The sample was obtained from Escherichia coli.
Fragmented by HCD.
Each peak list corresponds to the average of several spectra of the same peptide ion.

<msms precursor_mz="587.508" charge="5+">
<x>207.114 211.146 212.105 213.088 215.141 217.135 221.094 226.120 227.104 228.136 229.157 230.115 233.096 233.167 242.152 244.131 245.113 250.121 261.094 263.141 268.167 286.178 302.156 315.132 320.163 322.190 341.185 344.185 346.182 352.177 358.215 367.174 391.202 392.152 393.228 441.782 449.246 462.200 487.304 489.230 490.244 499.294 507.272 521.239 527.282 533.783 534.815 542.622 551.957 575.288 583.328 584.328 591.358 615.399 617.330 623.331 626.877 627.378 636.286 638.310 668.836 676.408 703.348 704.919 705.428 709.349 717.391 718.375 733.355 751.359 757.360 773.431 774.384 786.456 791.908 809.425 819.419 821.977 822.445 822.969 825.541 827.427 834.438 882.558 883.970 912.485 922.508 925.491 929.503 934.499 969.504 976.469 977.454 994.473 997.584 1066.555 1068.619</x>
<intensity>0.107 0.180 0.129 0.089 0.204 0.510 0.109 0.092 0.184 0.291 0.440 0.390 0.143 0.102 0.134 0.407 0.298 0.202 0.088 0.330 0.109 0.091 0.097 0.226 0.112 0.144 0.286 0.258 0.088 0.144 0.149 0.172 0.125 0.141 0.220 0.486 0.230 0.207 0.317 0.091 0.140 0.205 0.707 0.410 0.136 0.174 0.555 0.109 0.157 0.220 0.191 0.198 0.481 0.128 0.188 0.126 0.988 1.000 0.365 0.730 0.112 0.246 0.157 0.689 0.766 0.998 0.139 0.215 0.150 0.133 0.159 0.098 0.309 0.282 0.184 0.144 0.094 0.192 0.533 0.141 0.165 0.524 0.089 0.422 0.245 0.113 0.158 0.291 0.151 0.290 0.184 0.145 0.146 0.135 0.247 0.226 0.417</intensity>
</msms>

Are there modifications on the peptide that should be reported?
No.

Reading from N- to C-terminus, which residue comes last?
Arginine, R.

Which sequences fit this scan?
NYKDPNHKPELVFALTPFLAMNAFR
Reliability: 0.99

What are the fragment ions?
709.349 is y6, 638.310 is y5, 507.272 is y4, 827.427 is b14 2+, 521.239 is b4, 925.491 is b16-H2O 2+, 934.499 is b16 2+, 341.185 is int. KDP, 883.970 is b15 2+, 1066.555 is y9, 393.228 is y3, 718.375 is b12 2+, 250.121 is a2, 969.504 is y8, 791.908 is b13 2+, 533.783 is y9 2+, 703.348 is int. PNHKPE, 551.957 is b14 3+, 358.215 is int. PFL, 322.190 is y2, 490.244 is y4-NH3, 623.331 is b16 3+, 668.836 is b11 2+, 268.167 is int. ALT-H2O, 286.178 is int. ALT, 346.182 is int. TPF

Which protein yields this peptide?
Mannose-6-phosphate isomerase (manA, P00946), residues 125 to 149.

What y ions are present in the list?
y2, y3, y4, y5, y6, y8 and y9.

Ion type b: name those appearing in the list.
b4, b11, b12, b13, b14, b15 and b16.